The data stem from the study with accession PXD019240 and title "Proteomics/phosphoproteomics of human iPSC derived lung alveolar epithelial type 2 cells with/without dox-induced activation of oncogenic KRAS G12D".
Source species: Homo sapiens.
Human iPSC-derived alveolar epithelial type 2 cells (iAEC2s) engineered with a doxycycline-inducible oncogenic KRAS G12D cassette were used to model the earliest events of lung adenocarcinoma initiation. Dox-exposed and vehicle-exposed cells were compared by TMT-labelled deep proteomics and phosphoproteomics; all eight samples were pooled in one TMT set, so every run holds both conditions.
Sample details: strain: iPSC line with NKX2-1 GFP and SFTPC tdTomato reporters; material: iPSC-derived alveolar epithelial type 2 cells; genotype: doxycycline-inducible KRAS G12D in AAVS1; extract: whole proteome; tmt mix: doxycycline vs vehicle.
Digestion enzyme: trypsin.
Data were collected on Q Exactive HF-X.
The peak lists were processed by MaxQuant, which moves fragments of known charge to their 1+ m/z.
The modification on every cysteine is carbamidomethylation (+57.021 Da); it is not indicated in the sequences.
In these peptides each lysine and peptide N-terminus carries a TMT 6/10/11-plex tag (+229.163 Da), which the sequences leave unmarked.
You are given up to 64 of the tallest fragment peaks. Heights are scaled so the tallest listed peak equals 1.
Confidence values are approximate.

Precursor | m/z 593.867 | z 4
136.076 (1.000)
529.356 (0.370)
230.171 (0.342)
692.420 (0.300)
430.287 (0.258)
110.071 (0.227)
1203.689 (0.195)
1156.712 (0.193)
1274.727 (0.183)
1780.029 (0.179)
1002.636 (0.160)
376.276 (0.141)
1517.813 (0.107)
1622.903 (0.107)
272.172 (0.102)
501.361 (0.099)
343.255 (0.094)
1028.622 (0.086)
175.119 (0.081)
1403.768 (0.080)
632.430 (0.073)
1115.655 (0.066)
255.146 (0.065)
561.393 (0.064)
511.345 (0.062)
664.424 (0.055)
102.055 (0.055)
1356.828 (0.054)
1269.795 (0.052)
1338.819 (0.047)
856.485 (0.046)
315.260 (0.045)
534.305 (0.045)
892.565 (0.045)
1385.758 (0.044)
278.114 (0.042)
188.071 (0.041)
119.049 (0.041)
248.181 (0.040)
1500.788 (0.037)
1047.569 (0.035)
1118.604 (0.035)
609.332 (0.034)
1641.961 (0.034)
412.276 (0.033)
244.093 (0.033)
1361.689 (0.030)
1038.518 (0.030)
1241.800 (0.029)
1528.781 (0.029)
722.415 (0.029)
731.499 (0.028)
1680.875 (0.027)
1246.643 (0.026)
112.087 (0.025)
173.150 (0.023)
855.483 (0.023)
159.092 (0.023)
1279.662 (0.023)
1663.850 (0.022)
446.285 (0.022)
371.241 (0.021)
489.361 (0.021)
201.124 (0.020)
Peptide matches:
#1 SLQELAKQLEEIKR: moderate, 65%
Observed mass: 2371.439 Da
Annotated peaks:
y1+ 175.119
y13++ 1028.622
b2+ 430.287
b8+ 1356.828
b2-H2O+ 412.276
b8-H2O+ 1338.819
b11-H2O++ 855.483
immonium E 102.055
immonium R-NH3 112.087
cleaved tag 230.171